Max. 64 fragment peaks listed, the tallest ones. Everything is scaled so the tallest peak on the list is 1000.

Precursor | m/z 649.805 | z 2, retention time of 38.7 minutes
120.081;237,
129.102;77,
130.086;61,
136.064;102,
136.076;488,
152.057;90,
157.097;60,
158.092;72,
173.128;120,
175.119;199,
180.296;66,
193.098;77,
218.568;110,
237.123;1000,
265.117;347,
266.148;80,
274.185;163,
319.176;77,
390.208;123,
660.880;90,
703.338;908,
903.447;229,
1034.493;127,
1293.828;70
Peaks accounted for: 175.12 (y1 +R), 319.18 (y3 +SG), 390.21 (y4 +A), 703.34 (y7 +PSE), 903.45 (y9 +SL), 1034.49 (y10 +M), 265.12 (b2 +TY), 158.09 (y1-17), 237.12 (a2), 136.08 (imm(Y))
Peptide: TYMSLPSEASGR (99%)
PTMs: none | Chemical formula: C54H87N15O20S | Intensity explained: 72% | Cleavages seen: 6 of 11 | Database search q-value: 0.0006 | From protein: Coagulation factor 5/8 type domain-containing protein (PROFUN_04423, A0A2P6NVK3) | Residues: 237-248 | Species: Planoprotostelium fungivorum | Precursor neutral mass: 1297.595 Da

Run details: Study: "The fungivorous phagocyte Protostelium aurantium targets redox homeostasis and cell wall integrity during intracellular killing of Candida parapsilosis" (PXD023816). Organisms in this study: Lodderomyces parapsilosis and Planoprotostelium fungivorum. Amoebae sonicated; granule-enriched pellet extracted with 2% acetic acid, concentrated (10 kDa filter), reduced, alkylated, precipitated, trypsin/LysC digested; nano-LC (Acclaim PepMap C18, 50 cm) on Q Exactive HF, positive mode, data-dependent Top15 HCD. Sample details: material: amoeba trophozoite cytoplasmic granules; medium: 2 mM phosphate buffer with Candida parapsilosis as food; extract: 2% acetic acid extract of membrane pellet, 10 kDa concentrated. Protease for the digest: trypsin. Instrument for these spectra: Q Exactive HF.